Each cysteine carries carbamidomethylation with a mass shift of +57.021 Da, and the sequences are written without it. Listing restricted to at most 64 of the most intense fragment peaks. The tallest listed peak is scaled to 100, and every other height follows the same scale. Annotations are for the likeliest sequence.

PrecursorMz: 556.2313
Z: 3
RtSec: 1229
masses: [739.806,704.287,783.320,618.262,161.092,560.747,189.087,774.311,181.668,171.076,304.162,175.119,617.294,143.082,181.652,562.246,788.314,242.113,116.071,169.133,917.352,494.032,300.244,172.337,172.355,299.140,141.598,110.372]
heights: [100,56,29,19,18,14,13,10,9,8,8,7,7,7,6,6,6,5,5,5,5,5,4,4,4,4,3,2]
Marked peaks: 175.119 is y1 +R, 304.162 is y2 +E, 562.246 is y4 +EE, 560.747 is y9(2+), 618.262 is y10(2+) +D, 704.287 is y12(2+) +GD, 739.806 is y13(2+) +A, 783.320 is y14(2+) +S, 189.087 is b2 +TS, 774.311 is y14-H2O(2+), 171.076 is b2-H2O, 242.113 is b3-H2O, 161.092 is a2
Best match: TSAGDDAERSDEEER
How sure: 99%
Modifications: none | Formula: C62H99N21O33 | Precursor mass error: +0.4 ppm | Protein: Conserved protein (Rv2680, O86317) | Position in protein: 2-16 | Organism: Mycobacterium tuberculosis | Neutral mass: 1665.672 Da

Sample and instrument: Organism: Mycobacterium tuberculosis H37Rv. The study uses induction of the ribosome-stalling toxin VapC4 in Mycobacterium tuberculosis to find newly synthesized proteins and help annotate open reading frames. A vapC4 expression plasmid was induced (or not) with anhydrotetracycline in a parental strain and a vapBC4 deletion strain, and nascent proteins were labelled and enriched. The protease here was trypsin. Instrument for these spectra: Orbitrap Eclipse.